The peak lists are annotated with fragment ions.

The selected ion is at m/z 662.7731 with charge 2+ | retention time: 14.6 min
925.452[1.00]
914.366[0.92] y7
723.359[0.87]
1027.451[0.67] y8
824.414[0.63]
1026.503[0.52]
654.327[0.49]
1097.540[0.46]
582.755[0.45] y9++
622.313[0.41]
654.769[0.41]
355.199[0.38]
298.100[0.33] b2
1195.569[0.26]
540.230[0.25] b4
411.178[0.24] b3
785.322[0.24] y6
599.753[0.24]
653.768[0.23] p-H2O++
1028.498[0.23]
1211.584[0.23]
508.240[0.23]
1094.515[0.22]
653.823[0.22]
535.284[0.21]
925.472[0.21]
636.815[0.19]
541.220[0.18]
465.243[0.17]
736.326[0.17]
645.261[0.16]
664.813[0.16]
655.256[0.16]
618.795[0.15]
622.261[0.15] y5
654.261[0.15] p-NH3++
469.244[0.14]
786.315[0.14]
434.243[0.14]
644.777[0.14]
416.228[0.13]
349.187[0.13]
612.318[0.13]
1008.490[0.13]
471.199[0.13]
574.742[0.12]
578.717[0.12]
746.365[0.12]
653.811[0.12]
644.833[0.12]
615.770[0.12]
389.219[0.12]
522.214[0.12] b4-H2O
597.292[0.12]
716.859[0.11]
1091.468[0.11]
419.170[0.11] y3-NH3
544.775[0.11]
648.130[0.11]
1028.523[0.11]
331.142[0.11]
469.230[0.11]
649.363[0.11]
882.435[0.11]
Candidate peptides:
#1 C(cam)HLEYDAC(cam)TR (confident)
Formula: C53H81N17O19S2
Calculated mass: 1323.5336 Da
Explained intensity: 25%
Cleavages seen: 5 of 9
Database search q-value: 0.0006

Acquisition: The analysed material came from Adineta vaga. The sample: material: whole animal soluble protein extract. The digesting enzyme was trypsin. The experiment used timsTOF Pro as its mass spectrometer.